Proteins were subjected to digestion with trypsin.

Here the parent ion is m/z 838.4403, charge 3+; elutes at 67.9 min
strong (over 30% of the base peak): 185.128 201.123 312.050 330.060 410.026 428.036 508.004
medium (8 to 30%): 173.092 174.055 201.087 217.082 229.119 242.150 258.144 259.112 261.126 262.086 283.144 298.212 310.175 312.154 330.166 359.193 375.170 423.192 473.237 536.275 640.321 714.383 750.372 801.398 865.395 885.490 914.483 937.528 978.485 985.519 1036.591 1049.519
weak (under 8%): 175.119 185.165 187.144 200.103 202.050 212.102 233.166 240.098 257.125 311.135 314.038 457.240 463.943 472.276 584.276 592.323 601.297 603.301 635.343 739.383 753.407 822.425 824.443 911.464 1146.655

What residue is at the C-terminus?
K (lysine).

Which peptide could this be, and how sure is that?
AILFGGQHLVTAQQALDDVLM[Oxidation]EK 99%

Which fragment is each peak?
b2 185.13; b10 1036.59; y8-CH4SO 914.48; y9 1049.52; y6 750.37; y3 423.19; y7 865.40; b3 298.21; y4 536.28; y9-CH4SO 985.52; y7-CH4SO 801.40; y8 978.49; y3-CH4SO 359.19; b9 937.53; y2-H2O 258.14; y5 635.34; y4-CH4SO 472.28; b8 824.44; y3²⁺ 212.10

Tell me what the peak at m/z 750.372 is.
For m/z 750.372, the assignment is y6: the last 6 residues (DVLMEK), charge 1+.

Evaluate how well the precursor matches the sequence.
Calc. m/z 838.4405, error -0.2 ppm.

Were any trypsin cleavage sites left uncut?
Missed cleavages: none.